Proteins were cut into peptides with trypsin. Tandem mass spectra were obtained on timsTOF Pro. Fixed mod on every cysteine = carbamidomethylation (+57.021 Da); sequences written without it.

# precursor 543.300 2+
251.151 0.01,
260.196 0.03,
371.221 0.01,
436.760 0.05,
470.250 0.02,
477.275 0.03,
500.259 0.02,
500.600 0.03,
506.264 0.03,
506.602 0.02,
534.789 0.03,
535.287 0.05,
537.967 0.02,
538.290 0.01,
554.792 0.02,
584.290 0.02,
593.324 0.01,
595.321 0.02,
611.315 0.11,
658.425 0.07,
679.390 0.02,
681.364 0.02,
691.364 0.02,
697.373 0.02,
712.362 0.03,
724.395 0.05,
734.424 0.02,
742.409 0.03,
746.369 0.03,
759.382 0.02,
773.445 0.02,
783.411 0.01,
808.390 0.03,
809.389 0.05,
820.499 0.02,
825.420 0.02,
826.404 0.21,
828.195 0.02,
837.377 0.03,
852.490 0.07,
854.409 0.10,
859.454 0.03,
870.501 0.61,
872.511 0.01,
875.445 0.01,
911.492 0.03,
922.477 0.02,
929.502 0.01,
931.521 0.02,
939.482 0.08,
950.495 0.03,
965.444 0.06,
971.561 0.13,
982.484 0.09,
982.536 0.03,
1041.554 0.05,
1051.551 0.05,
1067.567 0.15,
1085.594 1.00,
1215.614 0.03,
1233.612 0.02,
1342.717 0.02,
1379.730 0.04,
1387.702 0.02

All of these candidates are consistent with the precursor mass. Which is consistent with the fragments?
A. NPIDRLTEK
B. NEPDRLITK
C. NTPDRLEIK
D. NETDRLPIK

C, i.e. NTPDRLEIK.

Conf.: 0.99
Annotated peaks:
1085.594	prec
870.501	y7
826.404	b7
971.561	y8
611.315	internal PDRLE
939.482	b8
852.490	y7-H2O
658.425	y5
809.389	b7-NH3
724.395	internal PDRLEI
911.492	a8
260.196	y2
477.275	y8-H2O²⁺
534.789	prec-NH3²⁺
808.390	b7-H2O
584.290	b5
470.250	b8²⁺
697.373	b6
773.445	y6
922.477	b8-NH3